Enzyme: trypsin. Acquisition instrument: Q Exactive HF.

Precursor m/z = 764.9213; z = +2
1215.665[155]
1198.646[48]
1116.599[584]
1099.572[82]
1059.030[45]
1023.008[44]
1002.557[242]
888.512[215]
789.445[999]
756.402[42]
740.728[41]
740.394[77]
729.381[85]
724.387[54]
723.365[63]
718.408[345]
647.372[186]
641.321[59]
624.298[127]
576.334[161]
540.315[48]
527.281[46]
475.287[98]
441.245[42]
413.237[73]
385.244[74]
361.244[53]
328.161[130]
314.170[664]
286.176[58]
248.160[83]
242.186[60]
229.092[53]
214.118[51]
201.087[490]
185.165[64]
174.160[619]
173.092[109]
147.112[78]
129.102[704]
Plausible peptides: {"AELVNNVAAATNLTK": 0.99}
Modified residues: none | Chemical formula: C65H113N19O23 | Calculated mass: 1527.8257 Da | Precursor error: +1.6 ppm | Share of listed intensity explained: 85% | Bond coverage: 13 of 14 | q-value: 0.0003 | Neutral mass: 1527.828 Da | Residues whose order the peaks leave open: A1-E2
Peak annotations:
1215.665[155] = y12
1198.646[48] = y12-NH3
1116.599[584] = y11
1099.572[82] = y11-NH3
1059.030[45] = ?
1023.008[44] = ?
1002.557[242] = y10
888.512[215] = y9
789.445[999] = y8
756.402[42] = precursor-NH3(2+)
740.728[41] = ?
740.394[77] = b7
729.381[85] = ?
724.387[54] = ?
723.365[63] = b7-NH3
718.408[345] = y7
647.372[186] = y6
641.321[59] = b6
624.298[127] = b6-NH3
576.334[161] = y5
540.315[48] = ?
527.281[46] = b5
475.287[98] = y4
441.245[42] = internal LVNN
413.237[73] = b4
385.244[74] = a4
361.244[53] = y3
328.161[130] = internal VNN
314.170[664] = b3
286.176[58] = a3
248.160[83] = y2
242.186[60] = ?
229.092[53] = internal NN
214.118[51] = internal VN
201.087[490] = b2
185.165[64] = ?
174.160[619] = ?
173.092[109] = a2
147.112[78] = y1
129.102[704] = y1-H2O